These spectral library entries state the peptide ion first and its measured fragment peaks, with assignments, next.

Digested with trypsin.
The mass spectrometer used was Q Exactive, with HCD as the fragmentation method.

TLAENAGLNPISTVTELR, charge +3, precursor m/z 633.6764
#1 101.071 , 97
#2 102.055 , 121 "Imm-E"
#3 104.053 , 28
#4 110.072 , 180
#5 120.081 , 748
#6 129.103 , 146
#7 130.066 , 112
#8 130.087 , 31
#9 133.087 , 70
#10 136.076 , 355
#11 141.102 , 31
#12 143.118 , 86
#13 147.113 , 129
#14 155.082 , 108
#15 157.134 , 38
#16 159.092 , 117
#17 169.133 , 31
#18 171.113 , 34
#19 173.093 , 83
#20 173.129 , 351
#21 175.120 , 153 "y1"
#22 183.150 , 363
#23 185.129 , 38
#24 185.166 , 31
#25 187.071 , 33
#26 187.145 , 411 "a2"
#27 195.078 , 31
#28 197.129 , 33 "b2-H2O"
#29 199.108 , 111
#30 199.181 , 32
#31 201.087 , 95
#32 201.123 , 217
#33 211.144 , 112
#34 213.087 , 77
#35 215.139 , 235 "b2"
#36 227.103 , 80
#37 228.135 , 89
#38 242.151 , 34 "int. AGL"
#39 243.134 , 40
#40 254.150 , 35
#41 260.196 , 31
#42 261.161 , 27
#43 274.118 , 35
#44 281.113 , 94
#45 283.143 , 29
#46 286.175 , 34 "b3"
#47 288.203 , 102 "y2"
#48 301.509 , 101
#49 311.140 , 27
#50 314.207 , 33
#51 326.208 , 41
#52 383.196 , 31
#53 423.236 , 40
#54 465.250 , 46
#55 495.713 , 37
#56 501.272 , 29 "y4-NH3"
#57 502.230 , 37
#58 508.294 , 79 "y9²⁺"
#59 518.296 , 193 "y4"
#60 538.226 , 81
#61 550.338 , 31
#62 559.749 , 38
#63 578.333 , 201
#64 582.296 , 29 "b6-H2O"
#65 600.292 , 28 "b6"
#66 617.364 , 94 "y5"
#67 636.273 , 159
#68 637.321 , 95
#69 639.314 , 28 "b7-H2O"
#70 640.300 , 36 "b7-NH3"
#71 657.316 , 88 "b7"
#72 670.328 , 27
#73 684.390 , 41
#74 710.861 , 76
#75 711.361 , 83
#76 718.412 , 170 "y6"
#77 749.317 , 154
#78 753.384 , 43 "b8-NH3"
#79 764.425 , 41
#80 770.407 , 41 "b8"
#81 784.385 , 28
#82 805.444 , 1000 "y7"
#83 807.463 , 29
#84 808.403 , 32
#85 822.443 , 43
#86 823.446 , 43
#87 849.413 , 30
#88 855.354 , 33
#89 856.448 , 41
#90 866.438 , 28 "b9-H2O"
#91 867.423 , 104 "b9-NH3"
#92 883.532 , 85
#93 884.437 , 186
#94 896.443 , 30
#95 918.513 , 41
#96 1012.576 , 46
#97 1015.583 , 253 "y9"
#98 1016.572 , 112
#99 1103.543 , 74
#100 1271.530 , 47
Match probability: 0.99

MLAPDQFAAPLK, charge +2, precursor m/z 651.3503
#1 101.071 , 50 "Imm-Q"
#2 102.056 , 31
#3 104.053 , 154 "Imm-M"
#4 109.610 , 23
#5 110.072 , 61
#6 120.081 , 201 "Imm-F"
#7 127.087 , 26
#8 129.103 , 92 "y1-H2O"
#9 130.087 , 57 "y1-NH3"
#10 136.076 , 83
#11 141.102 , 63 "int. AP-CO"
#12 144.081 , 403
#13 147.113 , 126 "y1"
#14 156.078 , 27
#15 159.092 , 14
#16 169.098 , 48 "int. AP"
#17 169.134 , 37
#18 170.061 , 27
#19 171.092 , 224
#20 172.116 , 146
#21 173.129 , 29
#22 175.120 , 74
#23 182.060 , 51
#24 183.150 , 40 "int. PL-CO"
#25 185.092 , 42 "int. PD-CO"
#26 187.144 , 25
#27 197.129 , 27
#28 201.124 , 45
#29 205.098 , 39
#30 209.104 , 39
#31 211.146 , 28 "int. PL"
#32 213.087 , 106 "int. PD"
#33 215.139 , 41
#34 217.137 , 1000 "a2"
#35 223.109 , 33
#36 229.119 , 15
#37 230.114 , 36
#38 233.165 , 14
#39 244.094 , 15 "int. DQ"
#40 245.132 , 592 "b2"
#41 253.134 , 15
#42 260.198 , 33 "y2"
#43 270.160 , 78
#44 281.130 , 46
#45 284.124 , 41 "int. APD"
#46 294.182 , 15
#47 298.156 , 62 "b3-H2O"
#48 301.505 , 24
#49 316.170 , 189 "b3"
#50 337.164 , 35
#51 341.146 , 125 "int. PDQ"
#52 357.250 , 267 "y3"
#53 360.229 , 15
#54 371.240 , 24
#55 387.219 , 15
#56 387.722 , 41
#57 412.183 , 17 "int. APDQ"
#58 427.194 , 26
#59 428.288 , 108 "y4"
#60 436.231 , 17
#61 485.257 , 38 "y9-NH3²⁺"
#62 488.214 , 35 "int. PDQF"
#63 493.770 , 366 "y9²⁺"
#64 499.325 , 106 "y5"
#65 523.268 , 24
#66 529.291 , 82 "y10²⁺"
#67 531.257 , 27
#68 559.253 , 67 "int. PDQFA"
#69 601.829 , 64
#70 602.297 , 49
#71 613.264 , 47
#72 630.287 , 158 "int. PDQFAA"
#73 634.307 , 33
#74 646.394 , 109 "y6"
#75 677.382 , 33
#76 684.299 , 14
#77 701.321 , 60
#78 714.391 , 60
#79 757.431 , 56 "y7-NH3"
#80 773.430 , 120
#81 774.440 , 283
#82 797.367 , 23
#83 798.369 , 28
#84 845.495 , 28
#85 846.486 , 37
#86 869.402 , 38
#87 874.478 , 33
#88 875.481 , 71
#89 889.478 , 164 "y8"
#90 945.558 , 31
#91 986.532 , 552 "y9"
#92 998.437 , 32
#93 1003.524 , 82
#94 1004.525 , 258
#95 1057.570 , 271 "y10"
#96 1103.594 , 109
#97 1141.567 , 27
#98 1157.588 , 34
#99 1158.598 , 193
#100 1170.642 , 40
Match probability: 0.99